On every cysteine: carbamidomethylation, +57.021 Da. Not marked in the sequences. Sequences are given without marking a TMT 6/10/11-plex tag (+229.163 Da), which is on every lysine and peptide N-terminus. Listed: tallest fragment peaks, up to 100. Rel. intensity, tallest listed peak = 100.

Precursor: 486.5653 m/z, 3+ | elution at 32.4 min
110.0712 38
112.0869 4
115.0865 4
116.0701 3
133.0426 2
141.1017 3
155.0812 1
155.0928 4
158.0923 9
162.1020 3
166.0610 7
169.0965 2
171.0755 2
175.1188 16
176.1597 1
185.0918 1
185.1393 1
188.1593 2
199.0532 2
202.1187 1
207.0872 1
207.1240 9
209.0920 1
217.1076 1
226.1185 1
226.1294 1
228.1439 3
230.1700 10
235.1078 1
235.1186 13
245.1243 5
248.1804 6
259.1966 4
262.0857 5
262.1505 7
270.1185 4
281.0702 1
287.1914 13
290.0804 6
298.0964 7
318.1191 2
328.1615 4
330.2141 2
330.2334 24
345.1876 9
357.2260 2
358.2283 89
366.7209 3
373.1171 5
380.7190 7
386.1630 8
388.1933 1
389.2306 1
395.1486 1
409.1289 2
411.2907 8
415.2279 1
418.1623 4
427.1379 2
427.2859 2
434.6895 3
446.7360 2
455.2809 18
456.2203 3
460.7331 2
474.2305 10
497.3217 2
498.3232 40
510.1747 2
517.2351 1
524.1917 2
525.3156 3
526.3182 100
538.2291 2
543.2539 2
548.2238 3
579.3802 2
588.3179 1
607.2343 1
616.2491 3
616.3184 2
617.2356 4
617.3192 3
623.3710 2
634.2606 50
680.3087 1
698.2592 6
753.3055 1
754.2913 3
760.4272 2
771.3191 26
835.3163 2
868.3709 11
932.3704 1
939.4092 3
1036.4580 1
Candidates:
#1 GAPAPHCEM[+15.9949]SR, 99%
Modified residues: oxidation on M9
Monoisotopic mass: 1456.6754 Da
Share of listed intensity explained: 83%
Cleavages seen: 9 of 10
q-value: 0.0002
From protein: Tapasin (TAPBP, O15533)
Position in protein: 85-95
Observed mass: 1456.674 Da
Peak annotations:
- imm. H, 110.0712
- imm. R-NH3, 112.0869
- imm. C(cam), 133.0426
- internal-AP-CO, 141.1017
- y1-NH3, 158.0923
- internal-AP, 169.0965
- y1, 175.1188
- internal-PH-CO, 207.1240
- whole tag, 230.1700
- internal-PH, 235.1186
- y2-NH3, 245.1243
- a1, 259.1966
- internal-CE-CO, 262.0857
- y2, 262.1505
- b1, 287.1914
- internal-CE, 290.0804
- internal-HC, 298.0964
- a2, 330.2334
- y3-CH4SO, 345.1876
- b2, 358.2283
- b6(2+), 380.7190
- y6-CH4SO(2+), 386.1630
- internal-PHC, 395.1486
- internal-HCE-H2O, 409.1289
- y6(2+), 418.1623
- internal-HCE, 427.1379
- a3, 427.2859
- b3, 455.2809
- b7(2+), 460.7331
- y4-CH4SO, 474.2305
- a4, 498.3232
- internal-PHCE, 524.1917
- b4, 526.3182
- y4, 538.2291
- b5, 623.3710
- y5-CH4SO, 634.2606
- y5, 698.2592
- b6, 760.4272
- y6-CH4SO, 771.3191
- y6, 835.3163
- y7-CH4SO, 868.3709
- y7, 932.3704
- y8-CH4SO, 939.4092
- y9-CH4SO, 1036.4580

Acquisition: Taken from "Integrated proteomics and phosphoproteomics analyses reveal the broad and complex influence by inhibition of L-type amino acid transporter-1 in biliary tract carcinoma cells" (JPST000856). The origin of the sample is Homo sapiens. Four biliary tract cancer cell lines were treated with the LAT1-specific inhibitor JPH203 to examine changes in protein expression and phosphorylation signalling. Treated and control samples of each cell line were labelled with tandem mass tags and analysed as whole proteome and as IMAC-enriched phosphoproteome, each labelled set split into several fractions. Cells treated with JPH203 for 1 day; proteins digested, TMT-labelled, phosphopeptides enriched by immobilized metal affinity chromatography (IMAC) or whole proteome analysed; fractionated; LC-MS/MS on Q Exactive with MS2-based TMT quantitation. Conditions of this sample: strain: KKU-213; material: biliary tract cancer cells; extract: whole proteome. Protein cleavage by trypsin. The experiment used Q Exactive as its mass spectrometer.